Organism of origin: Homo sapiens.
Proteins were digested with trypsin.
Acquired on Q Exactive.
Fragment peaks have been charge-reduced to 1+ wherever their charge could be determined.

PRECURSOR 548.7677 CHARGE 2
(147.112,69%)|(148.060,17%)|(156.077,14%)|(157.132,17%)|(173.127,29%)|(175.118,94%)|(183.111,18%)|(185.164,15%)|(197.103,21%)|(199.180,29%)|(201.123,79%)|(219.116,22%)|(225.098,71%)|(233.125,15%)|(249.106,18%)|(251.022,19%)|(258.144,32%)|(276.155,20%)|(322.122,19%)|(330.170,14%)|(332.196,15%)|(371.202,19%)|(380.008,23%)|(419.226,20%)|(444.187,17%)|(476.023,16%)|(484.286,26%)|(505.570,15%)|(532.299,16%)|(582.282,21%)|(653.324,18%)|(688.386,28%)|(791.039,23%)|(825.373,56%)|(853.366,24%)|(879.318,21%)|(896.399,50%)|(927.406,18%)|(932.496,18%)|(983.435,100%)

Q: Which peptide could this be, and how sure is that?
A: ISAGDAYASNK
Chance of being right: 99%

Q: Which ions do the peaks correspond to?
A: 147.112 y1; 173.127 a2; 183.111 b2-H2O; 201.123 b2; 419.226 y4; 582.282 y5; 653.324 y6; 825.373 y8; 896.399 y9; 983.435 y10

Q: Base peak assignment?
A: The ion y10 accounts for m/z 983.435: the last 10 residues (SAGDAYASNK), charge 1+.

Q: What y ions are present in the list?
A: y1, y4, y5, y6, y8, y9 and y10.

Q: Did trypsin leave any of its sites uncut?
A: No site was missed.